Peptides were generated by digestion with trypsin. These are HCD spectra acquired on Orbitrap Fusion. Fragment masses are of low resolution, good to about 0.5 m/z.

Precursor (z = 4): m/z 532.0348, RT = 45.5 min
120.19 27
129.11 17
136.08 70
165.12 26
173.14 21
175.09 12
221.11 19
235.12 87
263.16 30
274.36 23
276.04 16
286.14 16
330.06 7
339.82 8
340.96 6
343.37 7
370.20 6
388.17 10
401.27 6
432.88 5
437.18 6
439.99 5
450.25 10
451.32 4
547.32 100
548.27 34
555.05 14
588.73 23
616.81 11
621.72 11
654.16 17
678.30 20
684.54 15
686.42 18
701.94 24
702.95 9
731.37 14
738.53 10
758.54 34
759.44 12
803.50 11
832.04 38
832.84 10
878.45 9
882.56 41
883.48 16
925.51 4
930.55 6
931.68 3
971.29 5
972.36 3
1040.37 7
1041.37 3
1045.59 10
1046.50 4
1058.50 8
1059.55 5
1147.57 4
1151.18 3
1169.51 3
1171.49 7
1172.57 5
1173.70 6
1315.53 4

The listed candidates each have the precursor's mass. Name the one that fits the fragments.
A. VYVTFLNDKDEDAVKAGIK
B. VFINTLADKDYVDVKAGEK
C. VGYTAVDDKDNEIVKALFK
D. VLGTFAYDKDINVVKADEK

Best fit: A

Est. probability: 99%
Assignments:
235.12 → a2
136.08 → imm Y
882.56 → y16(2+)
832.04 → y15(2+)
758.54 → y14(2+)
263.16 → b2
120.19 → imm F
701.94 → y13(2+)
588.73 → y16(3+)
686.42 → y7
129.11 → y1-H2O
555.05 → y15(3+)
621.72 → y17(3+)
388.17 → y4
1045.59 → y10
401.27 → y8(2+)
1173.70 → y11
370.20 → y4-H2O
930.55 → y9
1046.50 → y10+i
931.68 → y9+i